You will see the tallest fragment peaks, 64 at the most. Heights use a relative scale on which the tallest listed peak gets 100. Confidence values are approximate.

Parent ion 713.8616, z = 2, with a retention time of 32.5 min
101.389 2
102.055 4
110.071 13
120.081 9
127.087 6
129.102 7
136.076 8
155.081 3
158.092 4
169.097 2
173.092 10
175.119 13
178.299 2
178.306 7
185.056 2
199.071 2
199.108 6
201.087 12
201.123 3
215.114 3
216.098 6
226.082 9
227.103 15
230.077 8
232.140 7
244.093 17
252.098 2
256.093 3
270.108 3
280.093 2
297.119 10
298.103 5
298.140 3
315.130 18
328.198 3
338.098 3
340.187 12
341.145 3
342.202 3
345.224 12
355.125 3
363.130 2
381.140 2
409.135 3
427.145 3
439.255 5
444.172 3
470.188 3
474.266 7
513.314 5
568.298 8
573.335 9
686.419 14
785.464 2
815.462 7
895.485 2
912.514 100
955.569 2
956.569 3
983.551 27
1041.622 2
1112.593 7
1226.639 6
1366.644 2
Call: AENEAPEIVEIGR
How sure: 99%
Elemental formula: C60H99N17O23
Theoretical neutral mass: 1425.7100 Da
Share of listed intensity explained: 76%
Source protein: D-aminoacyl-tRNA deacylase (O3P69_003462, A0AAW0UKK5)
Protein positions: 199-211
Species: Scylla paramamosain
Residues the ladder does not order: A1-E2
Peak annotations:
175.119	y1
232.140	y2
345.224	y3
474.266	y4
573.335	y5
686.419	y6
815.462	y7
912.514	y8
983.551	y9
1112.593	y10
1226.639	y11
201.087	b2
315.130	b3
444.172	b4
158.092	y1-NH3
215.114	y2-NH3
328.198	y3-NH3
895.485	y8-NH3
297.119	b3-H2O
298.103	b3-NH3
427.145	b4-NH3
173.092	a2
169.097	int AP
199.108	int PE-CO
216.098	int EN-CO
226.082	int EN-H2O
227.103	int PE
244.093	int EN
298.140	int EAP
340.187	int PEI
342.202	int EIV
439.255	int PEIV
568.298	int PEIVE
102.055	immonium E

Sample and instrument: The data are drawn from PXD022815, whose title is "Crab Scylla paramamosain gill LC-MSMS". Sampled organism(s): Scylla paramamosain. The digestion used trypsin. MS2 spectra: HCD, acquired on Orbitrap Fusion Lumos.